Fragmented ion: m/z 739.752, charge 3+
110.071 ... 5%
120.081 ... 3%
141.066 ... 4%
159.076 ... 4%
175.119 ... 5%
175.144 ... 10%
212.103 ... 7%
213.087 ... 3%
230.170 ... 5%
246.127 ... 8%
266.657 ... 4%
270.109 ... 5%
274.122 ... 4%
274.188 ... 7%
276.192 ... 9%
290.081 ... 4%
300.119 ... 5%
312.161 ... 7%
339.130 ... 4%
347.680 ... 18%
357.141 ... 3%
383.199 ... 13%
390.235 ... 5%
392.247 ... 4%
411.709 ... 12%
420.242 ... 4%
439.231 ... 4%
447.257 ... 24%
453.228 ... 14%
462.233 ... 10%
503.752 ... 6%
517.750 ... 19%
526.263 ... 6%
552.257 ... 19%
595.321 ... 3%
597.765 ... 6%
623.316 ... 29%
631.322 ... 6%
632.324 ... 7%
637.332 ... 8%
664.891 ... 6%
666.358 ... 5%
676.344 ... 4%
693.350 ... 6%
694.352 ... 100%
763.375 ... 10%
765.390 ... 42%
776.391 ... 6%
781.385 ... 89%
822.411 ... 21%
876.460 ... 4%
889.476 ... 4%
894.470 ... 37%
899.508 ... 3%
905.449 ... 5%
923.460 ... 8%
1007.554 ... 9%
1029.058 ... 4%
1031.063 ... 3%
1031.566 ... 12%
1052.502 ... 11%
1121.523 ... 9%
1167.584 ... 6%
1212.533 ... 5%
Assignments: y1 +R = 175.12, y2 +V = 274.19, y8 = 776.39, y9 +I = 889.48, y14^2 = 899.51, b1 +(+304.21)-D = 420.24, b6^2 = 664.89, a1 = 392.25
Suggested sequence: (+304.21)-DAK(+304.21)LYEIGAGTSEVR
Est. probability: 0.90
Intensity explained: 5%; Backbone bonds with an ion: 5 of 14; Neutral mass: 2216.234 Da

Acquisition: Species in the dataset: Acyrthosiphon pisum and Mus musculus. The study introduces SDC-ACE, an enrichment method for S-palmitoylated peptides based on their co-precipitation with sodium deoxycholate under acidic conditions. It is applied to mouse brain, to six mouse tissues compared by TMTpro labelling, and to brains of diabetic db/db mice versus wild type. Conditions of this sample: material: tissue membrane protein fraction (pooled TMT mix of six tissues); tmt channels: kidney, heart, brain, liver, brown adipose tissue, white adipose tissue (2 replicates each), tissue mixture; extract: SDC-ACE enriched de-palmitoylated peptides; method: TMTpro labelling, high pH RP fractionation, Orbitrap Exploris 480, HCD; fraction: high pH fraction 05. The sample was digested using trypsin. Acquired with HCD fragmentation.